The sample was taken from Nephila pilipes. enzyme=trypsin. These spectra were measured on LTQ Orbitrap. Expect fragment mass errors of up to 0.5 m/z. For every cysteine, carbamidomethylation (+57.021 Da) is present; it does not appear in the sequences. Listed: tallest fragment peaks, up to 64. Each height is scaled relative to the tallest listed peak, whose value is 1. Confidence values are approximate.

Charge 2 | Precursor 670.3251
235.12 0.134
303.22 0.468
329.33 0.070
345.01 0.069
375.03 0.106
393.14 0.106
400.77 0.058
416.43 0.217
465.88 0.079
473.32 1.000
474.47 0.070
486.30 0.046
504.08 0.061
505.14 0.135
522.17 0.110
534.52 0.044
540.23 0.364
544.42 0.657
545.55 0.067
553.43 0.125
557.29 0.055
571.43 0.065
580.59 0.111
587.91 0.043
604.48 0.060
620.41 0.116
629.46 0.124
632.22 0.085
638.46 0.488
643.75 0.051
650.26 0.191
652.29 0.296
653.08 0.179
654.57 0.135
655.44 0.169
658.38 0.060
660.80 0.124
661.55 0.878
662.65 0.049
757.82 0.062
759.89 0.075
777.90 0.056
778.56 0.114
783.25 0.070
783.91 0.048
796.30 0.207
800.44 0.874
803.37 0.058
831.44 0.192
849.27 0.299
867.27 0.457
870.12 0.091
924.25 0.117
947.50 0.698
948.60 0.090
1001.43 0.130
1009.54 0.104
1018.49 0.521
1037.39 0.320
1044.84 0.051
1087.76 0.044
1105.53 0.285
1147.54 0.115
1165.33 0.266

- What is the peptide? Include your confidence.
  M[Oxidation]SSAFQQAGIQR
Est. probability: 0.99

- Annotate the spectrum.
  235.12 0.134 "b2"
303.22 0.468 "y2"
329.33 0.070 "n/a"
345.01 0.069 "n/a"
375.03 0.106 "n/a"
393.14 0.106 "b4"
400.77 0.058 "y7²⁺"
416.43 0.217 "y3"
465.88 0.079 "n/a"
473.32 1.000 "y4"
474.47 0.070 "y4 iso1"
486.30 0.046 "n/a"
504.08 0.061 "n/a"
505.14 0.135 "n/a"
522.17 0.110 "b5-H2O"
534.52 0.044 "n/a"
540.23 0.364 "b5"
544.42 0.657 "y5"
545.55 0.067 "y5 iso1"
553.43 0.125 "y10²⁺"
557.29 0.055 "n/a"
571.43 0.065 "n/a"
580.59 0.111 "n/a"
587.91 0.043 "y11-H2O²⁺"
604.48 0.060 "n/a"
620.41 0.116 "n/a"
629.46 0.124 "n/a"
632.22 0.085 "n/a"
638.46 0.488 "n/a"
643.75 0.051 "n/a"
650.26 0.191 "b6-H2O"
652.29 0.296 "n/a"
653.08 0.179 "n/a"
654.57 0.135 "n/a"
655.44 0.169 "y6-NH3"
658.38 0.060 "n/a"
660.80 0.124 "n/a"
661.55 0.878 "parent-H2O²⁺"
662.65 0.049 "n/a"
757.82 0.062 "n/a"
759.89 0.075 "n/a"
777.90 0.056 "n/a"
778.56 0.114 "n/a"
783.25 0.070 "n/a"
783.91 0.048 "n/a"
796.30 0.207 "b7"
800.44 0.874 "y7"
803.37 0.058 "n/a"
831.44 0.192 "n/a"
849.27 0.299 "b8-H2O"
867.27 0.457 "b8"
870.12 0.091 "n/a"
924.25 0.117 "b9"
947.50 0.698 "y8"
948.60 0.090 "y8 iso1"
1001.43 0.130 "y9-NH3"
1009.54 0.104 "n/a"
1018.49 0.521 "y9"
1037.39 0.320 "b10"
1044.84 0.051 "n/a"
1087.76 0.044 "n/a"
1105.53 0.285 "y10"
1147.54 0.115 "b11-H2O"
1165.33 0.266 "n/a"